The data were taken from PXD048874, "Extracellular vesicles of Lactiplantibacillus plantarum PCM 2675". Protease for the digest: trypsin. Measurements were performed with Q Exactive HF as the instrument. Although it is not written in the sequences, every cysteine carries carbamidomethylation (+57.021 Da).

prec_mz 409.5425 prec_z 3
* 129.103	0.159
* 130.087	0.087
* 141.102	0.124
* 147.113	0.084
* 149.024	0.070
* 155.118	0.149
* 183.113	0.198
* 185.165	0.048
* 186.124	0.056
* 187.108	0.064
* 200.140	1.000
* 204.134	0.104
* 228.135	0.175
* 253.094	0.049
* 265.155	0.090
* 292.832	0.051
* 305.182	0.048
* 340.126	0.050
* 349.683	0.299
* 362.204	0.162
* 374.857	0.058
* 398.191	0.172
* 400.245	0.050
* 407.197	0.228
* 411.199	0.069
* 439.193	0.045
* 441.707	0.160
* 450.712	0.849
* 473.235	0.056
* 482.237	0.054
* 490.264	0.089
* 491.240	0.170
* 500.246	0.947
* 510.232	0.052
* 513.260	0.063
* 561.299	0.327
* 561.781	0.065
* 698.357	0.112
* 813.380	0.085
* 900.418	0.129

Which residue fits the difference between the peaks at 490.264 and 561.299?
Gap of 71.035 observed, consistent with residue mass 71.037 for alanine (A).

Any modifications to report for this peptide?
No, nothing to report.

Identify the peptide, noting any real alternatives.
NIVSDHAQGTGK (99%)

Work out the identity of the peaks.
{"129.103": "y1-H2O", "130.087": "y1-NH3", "147.113": "y1", "186.124": "y2-H2O", "187.108": "y2-NH3", "200.140": "a2", "204.134": "y2", "228.135": "b2", "253.094": "int DH", "305.182": "y3", "340.126": "int SDH", "349.683": "y7²⁺", "362.204": "y4", "398.191": "y8-H2O²⁺", "407.197": "y8²⁺", "439.193": "int VSDH", "441.707": "y9-H2O²⁺", "450.712": "y9²⁺", "473.235": "y5-NH3", "490.264": "y5", "491.240": "y10-H2O²⁺", "500.246": "y10²⁺", "561.299": "y6", "698.357": "y7", "813.380": "y8", "900.418": "y9"}

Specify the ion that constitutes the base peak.
It is a2 at m/z 200.140: the first 2 residues (NI), charge 1+, minus CO.

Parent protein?
LCP family protein (C6Y08_13680, A0A241RM44, Lactiplantibacillus pentosus), residues 293 to 304; number of other genes with the same peptide: 1.

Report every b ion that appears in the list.
b2.

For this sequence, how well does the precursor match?
Calc. m/z 409.5423, error +0.5 ppm.